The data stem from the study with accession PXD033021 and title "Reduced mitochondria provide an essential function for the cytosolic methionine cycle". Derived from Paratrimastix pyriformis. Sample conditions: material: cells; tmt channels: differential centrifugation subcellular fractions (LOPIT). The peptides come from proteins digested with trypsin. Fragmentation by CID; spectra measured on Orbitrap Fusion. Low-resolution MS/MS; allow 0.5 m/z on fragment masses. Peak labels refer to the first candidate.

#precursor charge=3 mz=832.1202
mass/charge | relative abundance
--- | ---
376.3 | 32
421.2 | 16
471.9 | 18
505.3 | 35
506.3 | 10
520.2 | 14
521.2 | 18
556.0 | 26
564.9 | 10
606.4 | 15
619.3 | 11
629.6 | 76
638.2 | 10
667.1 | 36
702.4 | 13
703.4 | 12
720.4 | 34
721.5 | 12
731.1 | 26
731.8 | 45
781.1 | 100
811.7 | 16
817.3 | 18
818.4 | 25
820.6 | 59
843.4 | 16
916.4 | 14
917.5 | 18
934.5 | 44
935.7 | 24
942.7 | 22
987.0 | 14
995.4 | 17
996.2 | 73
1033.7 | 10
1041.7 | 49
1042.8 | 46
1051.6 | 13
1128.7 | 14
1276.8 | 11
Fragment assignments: 376.3 -> y1 | 505.3 -> y2 | 606.4 -> y3 | 720.4 -> y4 | 934.5 -> y6 | 1033.7 -> y7 | 843.4 -> b6 | 942.7 -> b7 | 471.9 -> b7^2 | 1041.7 -> b8 | 1128.7 -> b9 | 564.9 -> b9^2 | 667.1 -> b11^2 | 731.8 -> b12^2 | 781.1 -> b13^2 | 995.4 -> b17^2 | 702.4 -> y4-18 | 916.4 -> y6-18 | 917.5 -> y6-17 | 556.0 -> b9-18^2 | 629.6 -> b10-18^2 | 506.3 -> y2 13C | 721.5 -> y4 13C
Candidate sequences:
* (+229.16)-SNIALDVVSFGEVVDNTEK(+229.16)	0.99
Mods: a TMT 6/10/11-plex tag on the N-terminus and a TMT 6/10/11-plex tag on K19; Formula: C104[13C]8H182N24[15N]2O37; Monoisotopic mass: 2493.3368 Da; Mass error: +0.8 ppm; Intensity explained: 62%; Bonds covered: 11 of 18; Protein match: 26S proteasome non-ATPase regulatory subunit 4 (PAPYR_1174, A0ABQ8USA9); Location: 307-325; Neutral mass: 2493.339 Da; Stretches of unproven order: S1-D6, F10-G11, V14-D15